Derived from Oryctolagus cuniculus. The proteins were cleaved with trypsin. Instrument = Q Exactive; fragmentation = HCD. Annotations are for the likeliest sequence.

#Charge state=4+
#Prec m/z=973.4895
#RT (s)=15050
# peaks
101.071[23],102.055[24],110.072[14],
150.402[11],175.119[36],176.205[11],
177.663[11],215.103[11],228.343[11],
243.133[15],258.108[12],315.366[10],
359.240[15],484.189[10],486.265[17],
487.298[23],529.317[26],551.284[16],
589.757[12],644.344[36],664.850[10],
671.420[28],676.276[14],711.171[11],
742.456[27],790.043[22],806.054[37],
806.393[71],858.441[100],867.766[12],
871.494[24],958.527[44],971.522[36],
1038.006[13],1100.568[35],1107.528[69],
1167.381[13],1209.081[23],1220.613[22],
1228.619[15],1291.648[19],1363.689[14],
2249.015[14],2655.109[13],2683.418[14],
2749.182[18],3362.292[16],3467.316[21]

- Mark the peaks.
  175.119 y1; 359.240 y3; 487.298 y4; 671.420 y6; 742.456 y7; 871.494 y8; 958.527 y9; 1107.528 y10; 1220.613 y11; 1291.648 y12; 529.317 b3; 644.344 b4; 858.441 b6; 971.522 b7; 1100.568 b8; 1228.619 b9; 806.054 b21^3+; 215.103 internal DV; 243.133 internal LE; 258.108 internal EQ; 101.071 imm(Q); 102.055 imm(E); 110.072 imm(H); 806.393 b21^3+ iso1

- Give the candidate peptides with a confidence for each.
  [+229.1629]-LADDVDLEQVANETHGHVGADLAALC[+45.9877]SEAALQAIR (near certain, 99%)

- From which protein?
  Transitional endoplasmic reticulum ATPase (VCP, G1SR03), residues 390 to 424.

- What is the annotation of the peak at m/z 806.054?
  The peak at m/z 806.054 belongs to b21^3+, i.e. the first 21 residues (LADDVDLEQVANETHGHVGAD), charge 3+.